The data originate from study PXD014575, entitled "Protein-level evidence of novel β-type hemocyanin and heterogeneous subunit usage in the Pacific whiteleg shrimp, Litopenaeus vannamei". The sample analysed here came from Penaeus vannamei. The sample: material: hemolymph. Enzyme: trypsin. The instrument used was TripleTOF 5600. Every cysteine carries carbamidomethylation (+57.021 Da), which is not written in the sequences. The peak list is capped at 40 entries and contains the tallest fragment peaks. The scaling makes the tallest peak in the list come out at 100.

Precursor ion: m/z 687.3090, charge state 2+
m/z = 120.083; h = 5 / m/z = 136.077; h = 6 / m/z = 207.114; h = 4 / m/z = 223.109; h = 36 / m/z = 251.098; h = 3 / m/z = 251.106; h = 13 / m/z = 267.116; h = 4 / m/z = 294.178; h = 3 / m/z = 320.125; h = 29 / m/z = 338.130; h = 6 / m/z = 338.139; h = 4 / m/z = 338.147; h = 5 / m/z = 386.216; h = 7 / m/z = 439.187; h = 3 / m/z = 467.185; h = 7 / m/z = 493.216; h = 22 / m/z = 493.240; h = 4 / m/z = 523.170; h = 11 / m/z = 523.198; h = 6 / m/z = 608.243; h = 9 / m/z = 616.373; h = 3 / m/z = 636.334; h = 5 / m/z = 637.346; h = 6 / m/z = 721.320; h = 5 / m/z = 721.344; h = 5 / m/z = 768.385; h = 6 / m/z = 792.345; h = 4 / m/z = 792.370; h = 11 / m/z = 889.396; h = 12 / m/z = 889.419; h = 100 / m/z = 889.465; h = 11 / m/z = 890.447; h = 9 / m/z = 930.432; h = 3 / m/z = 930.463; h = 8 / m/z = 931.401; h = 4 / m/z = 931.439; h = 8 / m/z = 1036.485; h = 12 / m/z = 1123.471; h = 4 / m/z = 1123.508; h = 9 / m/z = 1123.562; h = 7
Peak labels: {"493.216": "y4", "608.243": "y5 +D", "721.320": "y6 +I", "792.370": "y7 +A", "889.419": "y8 +P", "1036.485": "y9 +F", "1123.508": "y10 +S", "251.106": "b2 +SY", "338.139": "b3 +S", "320.125": "b3-H2O", "467.185": "b4-H2O", "223.109": "a2", "120.083": "imm. F", "136.077": "imm. Y"}
Plausible peptides: {"SYSFPAIDGCTR": 0.99}
PTMs: only the fixed ones
Precursor error: -3.4 ppm
Explained intensity: 64%
Neutral mass: 1372.603 Da